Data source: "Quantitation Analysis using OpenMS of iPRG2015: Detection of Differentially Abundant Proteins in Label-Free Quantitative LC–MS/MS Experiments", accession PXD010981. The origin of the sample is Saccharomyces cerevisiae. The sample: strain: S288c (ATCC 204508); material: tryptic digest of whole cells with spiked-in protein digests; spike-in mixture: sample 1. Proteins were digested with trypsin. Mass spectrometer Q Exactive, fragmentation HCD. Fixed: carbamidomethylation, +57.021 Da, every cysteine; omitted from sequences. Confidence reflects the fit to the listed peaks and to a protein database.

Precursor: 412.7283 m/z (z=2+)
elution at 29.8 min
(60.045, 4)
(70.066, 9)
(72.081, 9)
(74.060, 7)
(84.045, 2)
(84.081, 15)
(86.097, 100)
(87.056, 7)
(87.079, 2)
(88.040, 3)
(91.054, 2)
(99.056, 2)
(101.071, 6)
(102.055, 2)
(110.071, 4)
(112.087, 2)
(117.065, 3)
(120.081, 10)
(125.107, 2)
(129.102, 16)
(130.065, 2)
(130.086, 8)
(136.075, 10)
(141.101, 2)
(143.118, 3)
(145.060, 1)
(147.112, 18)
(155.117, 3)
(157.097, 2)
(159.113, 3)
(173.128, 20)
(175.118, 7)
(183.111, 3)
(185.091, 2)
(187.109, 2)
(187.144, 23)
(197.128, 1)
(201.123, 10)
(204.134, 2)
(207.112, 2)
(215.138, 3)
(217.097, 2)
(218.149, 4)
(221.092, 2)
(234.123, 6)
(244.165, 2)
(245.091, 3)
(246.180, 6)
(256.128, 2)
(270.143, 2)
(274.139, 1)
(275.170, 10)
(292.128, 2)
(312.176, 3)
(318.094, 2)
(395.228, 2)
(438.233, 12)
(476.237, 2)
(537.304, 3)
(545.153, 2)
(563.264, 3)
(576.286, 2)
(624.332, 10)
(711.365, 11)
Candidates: {"LSSVYGAK": "99%"}
Modified residues: none; Precursor error: -2.3 ppm; Share of listed intensity explained: 65%; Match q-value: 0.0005; Protein's organism: Saccharomyces cerevisiae; Observed mass: 823.442 Da; Residues whose order the peaks leave open: none
Peak labels:
(60.045, 4) immonium S
(70.066, 9) ?
(72.081, 9) immonium V
(74.060, 7) ?
(84.045, 2) ?
(84.081, 15) immonium K-NH3
(86.097, 100) immonium L/I
(87.056, 7) ?
(87.079, 2) ?
(88.040, 3) ?
(91.054, 2) ?
(99.056, 2) ?
(101.071, 6) ?
(102.055, 2) ?
(110.071, 4) ?
(112.087, 2) ?
(117.065, 3) ?
(120.081, 10) ?
(125.107, 2) ?
(129.102, 16) y1-H2O
(130.065, 2) ?
(130.086, 8) y1-NH3
(136.075, 10) immonium Y
(141.101, 2) ?
(143.118, 3) ?
(145.060, 1) ?
(147.112, 18) y1
(155.117, 3) ?
(157.097, 2) ?
(159.113, 3) internal-SV-CO
(173.128, 20) a2
(175.118, 7) ?
(183.111, 3) b2-H2O
(185.091, 2) ?
(187.109, 2) internal-SV
(187.144, 23) ?
(197.128, 1) ?
(201.123, 10) b2
(204.134, 2) ?
(207.112, 2) ?
(215.138, 3) ?
(217.097, 2) ?
(218.149, 4) y2
(221.092, 2) internal-YG
(234.123, 6) ?
(244.165, 2) ?
(245.091, 3) ?
(246.180, 6) ?
(256.128, 2) internal-SSV-H2O
(270.143, 2) b3-H2O
(274.139, 1) internal-SSV
(275.170, 10) y3
(292.128, 2) internal-YGA
(312.176, 3) ?
(318.094, 2) ?
(395.228, 2) ?
(438.233, 12) y4
(476.237, 2) ?
(537.304, 3) y5
(545.153, 2) ?
(563.264, 3) ?
(576.286, 2) ?
(624.332, 10) y6
(711.365, 11) y7